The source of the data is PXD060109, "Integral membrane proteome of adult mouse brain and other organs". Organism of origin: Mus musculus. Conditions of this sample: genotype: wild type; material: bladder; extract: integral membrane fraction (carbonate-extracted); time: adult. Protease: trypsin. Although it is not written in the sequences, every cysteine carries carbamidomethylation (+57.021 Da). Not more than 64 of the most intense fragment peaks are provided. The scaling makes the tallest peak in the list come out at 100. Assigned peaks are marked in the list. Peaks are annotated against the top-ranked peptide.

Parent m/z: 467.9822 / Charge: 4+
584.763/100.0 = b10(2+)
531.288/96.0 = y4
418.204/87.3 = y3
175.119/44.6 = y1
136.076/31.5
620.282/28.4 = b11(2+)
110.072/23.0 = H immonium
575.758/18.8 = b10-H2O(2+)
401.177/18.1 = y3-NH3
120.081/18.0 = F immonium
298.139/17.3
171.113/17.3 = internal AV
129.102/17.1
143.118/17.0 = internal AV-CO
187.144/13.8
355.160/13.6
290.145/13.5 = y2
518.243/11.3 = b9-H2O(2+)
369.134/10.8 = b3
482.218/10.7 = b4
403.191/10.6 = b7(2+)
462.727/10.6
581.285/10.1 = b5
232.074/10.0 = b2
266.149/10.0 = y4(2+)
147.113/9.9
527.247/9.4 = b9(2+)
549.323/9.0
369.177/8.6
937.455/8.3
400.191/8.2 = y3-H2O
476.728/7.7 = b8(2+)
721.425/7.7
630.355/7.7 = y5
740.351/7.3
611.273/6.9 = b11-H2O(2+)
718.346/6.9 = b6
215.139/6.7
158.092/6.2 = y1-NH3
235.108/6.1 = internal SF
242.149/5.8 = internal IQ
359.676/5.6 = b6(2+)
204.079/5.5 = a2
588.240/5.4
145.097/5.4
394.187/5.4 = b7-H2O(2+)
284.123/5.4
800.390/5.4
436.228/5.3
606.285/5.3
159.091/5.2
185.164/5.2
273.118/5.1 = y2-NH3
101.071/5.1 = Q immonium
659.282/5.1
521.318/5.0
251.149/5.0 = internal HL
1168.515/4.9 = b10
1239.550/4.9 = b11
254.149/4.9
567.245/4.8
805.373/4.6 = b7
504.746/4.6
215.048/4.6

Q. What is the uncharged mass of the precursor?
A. From (m/z − 1.00728) × 4 we get 1867.900 Da.

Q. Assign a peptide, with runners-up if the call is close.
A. ACHLVHSFTDAVIQDR (prob. 0.99)

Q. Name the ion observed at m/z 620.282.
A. m/z 620.282 is labelled b11(2+), which refers to the first 11 residues (ACHLVHSFTDA), charge 2+.

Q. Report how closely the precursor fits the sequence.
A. Referenced to the computed m/z of 467.9823, the error is -0.1 ppm.